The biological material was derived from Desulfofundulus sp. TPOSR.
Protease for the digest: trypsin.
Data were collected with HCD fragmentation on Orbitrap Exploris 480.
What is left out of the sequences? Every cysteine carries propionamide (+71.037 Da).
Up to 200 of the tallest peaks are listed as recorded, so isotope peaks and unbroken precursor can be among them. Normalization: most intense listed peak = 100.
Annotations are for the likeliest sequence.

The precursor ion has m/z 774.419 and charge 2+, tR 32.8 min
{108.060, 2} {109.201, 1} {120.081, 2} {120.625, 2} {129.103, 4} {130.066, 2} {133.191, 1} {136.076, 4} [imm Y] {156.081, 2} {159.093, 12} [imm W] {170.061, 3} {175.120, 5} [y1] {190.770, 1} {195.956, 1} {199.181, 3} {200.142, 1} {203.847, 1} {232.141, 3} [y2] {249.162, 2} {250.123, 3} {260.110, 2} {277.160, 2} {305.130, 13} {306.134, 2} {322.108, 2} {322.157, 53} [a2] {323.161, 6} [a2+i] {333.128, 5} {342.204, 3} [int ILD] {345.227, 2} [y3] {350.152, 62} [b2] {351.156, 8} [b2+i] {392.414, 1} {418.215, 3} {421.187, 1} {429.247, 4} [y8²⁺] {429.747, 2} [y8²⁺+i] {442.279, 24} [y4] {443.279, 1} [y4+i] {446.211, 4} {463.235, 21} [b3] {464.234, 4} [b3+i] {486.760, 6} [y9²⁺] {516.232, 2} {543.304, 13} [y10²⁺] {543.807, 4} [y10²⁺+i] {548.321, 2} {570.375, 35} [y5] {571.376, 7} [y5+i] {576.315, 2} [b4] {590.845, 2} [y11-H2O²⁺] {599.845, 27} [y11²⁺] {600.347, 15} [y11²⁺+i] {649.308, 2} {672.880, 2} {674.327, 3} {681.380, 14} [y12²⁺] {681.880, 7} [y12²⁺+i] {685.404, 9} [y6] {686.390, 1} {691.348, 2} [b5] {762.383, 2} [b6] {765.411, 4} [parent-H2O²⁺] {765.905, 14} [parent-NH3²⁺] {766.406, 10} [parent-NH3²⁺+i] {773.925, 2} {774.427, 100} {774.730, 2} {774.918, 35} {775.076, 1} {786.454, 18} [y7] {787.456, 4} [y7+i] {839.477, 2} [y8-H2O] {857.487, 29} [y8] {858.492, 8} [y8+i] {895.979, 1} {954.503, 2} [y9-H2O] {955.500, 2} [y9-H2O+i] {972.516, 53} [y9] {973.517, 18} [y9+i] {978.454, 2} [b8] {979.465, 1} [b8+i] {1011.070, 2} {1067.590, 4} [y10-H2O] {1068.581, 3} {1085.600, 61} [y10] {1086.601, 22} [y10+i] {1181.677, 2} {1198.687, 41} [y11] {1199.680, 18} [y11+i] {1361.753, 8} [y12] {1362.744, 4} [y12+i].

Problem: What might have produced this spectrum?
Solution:
1. WYILDATDKPLGR 0.99